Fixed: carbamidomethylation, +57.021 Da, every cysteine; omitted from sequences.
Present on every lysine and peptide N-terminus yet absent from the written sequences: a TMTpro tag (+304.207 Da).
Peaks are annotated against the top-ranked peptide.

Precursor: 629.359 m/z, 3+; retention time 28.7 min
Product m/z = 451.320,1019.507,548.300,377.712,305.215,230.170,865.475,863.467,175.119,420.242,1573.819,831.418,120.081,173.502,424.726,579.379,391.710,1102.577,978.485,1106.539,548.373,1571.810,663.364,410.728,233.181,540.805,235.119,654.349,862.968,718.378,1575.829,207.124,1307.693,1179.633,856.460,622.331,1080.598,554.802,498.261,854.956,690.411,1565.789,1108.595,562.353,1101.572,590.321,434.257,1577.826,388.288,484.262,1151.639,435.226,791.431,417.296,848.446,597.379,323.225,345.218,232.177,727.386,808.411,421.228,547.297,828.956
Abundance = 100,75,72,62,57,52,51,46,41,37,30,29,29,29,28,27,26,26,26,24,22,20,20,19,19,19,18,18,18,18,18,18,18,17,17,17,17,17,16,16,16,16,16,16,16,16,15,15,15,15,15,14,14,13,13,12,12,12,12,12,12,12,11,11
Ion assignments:
451.320,y1
305.215,cleaved tag
831.418,b4-NH3
120.081,immonium F
424.726,b4 2+
579.379,y2
978.485,b5-NH3
654.349,b8 2+
718.378,b9 2+
1307.693,b8
1179.633,b7
1080.598,a6
554.802,b6 2+
498.261,b5 2+
690.411,y3-NH3
1108.595,b6
590.321,b7 2+
434.257,b1
1151.639,a7
848.446,b4
Possible peptides:
- EREEFLAQQK | confident
Calculated mass: 1885.0555 Da
Matched intensity: 33%
Cleavages seen: 7 of 9
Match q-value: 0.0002
From protein: Intraflagellar transport protein 81 homolog (Ift81, P83829)
Residues: 217-226
Observed mass: 1885.055 Da
Order not fixed by the main ion series: R2-E4
Likely also present: DQPHSPNWNAVYR (3+), giving y1 175.119, b2 548.300, y5 622.331, y6 808.411, y8 1019.507, y9 1106.539

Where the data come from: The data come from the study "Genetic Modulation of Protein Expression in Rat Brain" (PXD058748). The biological material was derived from Rattus norvegicus. Sample details: material: whole brain. enzyme=trypsin. Instrument: Orbitrap Fusion (fragmentation by HCD).